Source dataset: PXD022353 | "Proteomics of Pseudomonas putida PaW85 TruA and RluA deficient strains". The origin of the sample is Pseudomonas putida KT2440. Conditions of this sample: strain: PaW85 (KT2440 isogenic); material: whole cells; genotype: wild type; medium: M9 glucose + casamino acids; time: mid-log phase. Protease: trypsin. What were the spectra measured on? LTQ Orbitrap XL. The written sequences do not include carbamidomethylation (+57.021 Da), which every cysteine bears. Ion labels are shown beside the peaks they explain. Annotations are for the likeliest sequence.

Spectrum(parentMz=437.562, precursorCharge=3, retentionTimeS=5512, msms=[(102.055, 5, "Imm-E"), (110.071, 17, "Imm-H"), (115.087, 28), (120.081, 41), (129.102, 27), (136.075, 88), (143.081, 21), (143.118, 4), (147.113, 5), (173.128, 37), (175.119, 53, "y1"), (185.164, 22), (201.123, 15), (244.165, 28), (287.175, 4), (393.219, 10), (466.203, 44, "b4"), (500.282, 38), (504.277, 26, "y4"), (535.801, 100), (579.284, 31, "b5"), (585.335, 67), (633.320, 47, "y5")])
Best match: HAQELVESLER, near certain
PTMs: none | Chemical formula: C55H91N17O20 | Calculated monoisotopic mass: 1309.6626 Da | From protein: Protein phosphatase CheZ (cheZ, Q88EW3) | Position in protein: 18-28 | Residues whose order the peaks leave open: H1-E4, S8-E10